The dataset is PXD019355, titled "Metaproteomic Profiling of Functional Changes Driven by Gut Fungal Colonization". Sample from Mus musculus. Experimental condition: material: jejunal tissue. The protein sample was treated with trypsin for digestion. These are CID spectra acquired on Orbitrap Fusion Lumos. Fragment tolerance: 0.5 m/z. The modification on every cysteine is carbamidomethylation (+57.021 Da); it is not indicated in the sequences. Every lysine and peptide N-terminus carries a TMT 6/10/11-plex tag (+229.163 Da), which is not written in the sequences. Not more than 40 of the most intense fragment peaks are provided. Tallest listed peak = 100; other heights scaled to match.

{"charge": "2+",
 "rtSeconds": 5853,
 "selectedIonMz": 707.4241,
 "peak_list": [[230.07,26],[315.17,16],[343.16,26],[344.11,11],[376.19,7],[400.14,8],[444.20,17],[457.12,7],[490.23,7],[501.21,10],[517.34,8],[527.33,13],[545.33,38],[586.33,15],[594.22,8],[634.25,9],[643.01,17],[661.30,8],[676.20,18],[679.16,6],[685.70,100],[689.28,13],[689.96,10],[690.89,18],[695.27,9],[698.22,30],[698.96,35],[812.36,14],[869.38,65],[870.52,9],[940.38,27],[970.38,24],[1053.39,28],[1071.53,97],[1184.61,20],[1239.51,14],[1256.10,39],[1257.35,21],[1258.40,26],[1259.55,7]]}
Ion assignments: 869.38 y7, 970.38 y8, 1071.53 y9, 343.16 b1, 444.20 b2, 545.33 b3, 812.36 b6, 940.38 b7, 1239.51 b9, 457.12 y3-17, 315.17 a1, 517.34 a3, 527.33 b3-18 or y9-18(2+), 1053.39 b8 or y9-18, 698.22 parent-18(2+), 870.52 y7 isotope
Leading candidate: ITTPGIQIWR 99%
Modified residues: only the fixed ones
Error: -0.4 ppm
Share of listed intensity explained: 49%
Bond coverage: 6 of 9
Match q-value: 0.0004
Source protein: Villin-1 (Vil1, Q62468)
Location: 14-23
Species: Mus musculus
Measured neutral mass: 1412.834 Da
Cleavage: one end was not made by the enzyme
Order not fixed by the main ion series: P4-I6, I8-W9